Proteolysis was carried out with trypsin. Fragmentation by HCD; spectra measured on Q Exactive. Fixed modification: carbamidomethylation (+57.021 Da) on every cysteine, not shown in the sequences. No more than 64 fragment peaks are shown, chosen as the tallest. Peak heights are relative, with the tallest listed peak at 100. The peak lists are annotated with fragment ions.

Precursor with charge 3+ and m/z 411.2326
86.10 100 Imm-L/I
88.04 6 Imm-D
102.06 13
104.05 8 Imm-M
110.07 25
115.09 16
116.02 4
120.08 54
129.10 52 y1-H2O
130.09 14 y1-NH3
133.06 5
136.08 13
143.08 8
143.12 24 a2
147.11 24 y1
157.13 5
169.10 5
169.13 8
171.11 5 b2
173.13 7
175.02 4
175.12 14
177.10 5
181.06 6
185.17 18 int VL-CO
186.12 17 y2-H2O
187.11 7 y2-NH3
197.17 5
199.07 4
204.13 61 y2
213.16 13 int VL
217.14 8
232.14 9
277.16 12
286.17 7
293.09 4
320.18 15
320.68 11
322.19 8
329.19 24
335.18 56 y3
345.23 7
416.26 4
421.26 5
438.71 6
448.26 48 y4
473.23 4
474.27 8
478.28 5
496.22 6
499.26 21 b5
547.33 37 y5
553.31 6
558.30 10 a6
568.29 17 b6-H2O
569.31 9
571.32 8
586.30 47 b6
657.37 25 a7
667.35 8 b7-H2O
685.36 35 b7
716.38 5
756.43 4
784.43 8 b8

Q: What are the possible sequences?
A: GLRGDSVVLMGK
Estimated confidence: 99%
Next best: none found

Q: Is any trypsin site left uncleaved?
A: The missed-cleavage count is 1, with no cut after R3.

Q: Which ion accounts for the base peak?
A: The ion observed at m/z 86.10 is Imm-L/I. It represents the immonium ion of leucine or isoleucine.

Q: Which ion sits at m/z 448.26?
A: The ion y4 gives the peak at m/z 448.26; it corresponds to the last 4 residues (LMGK), charge 1+.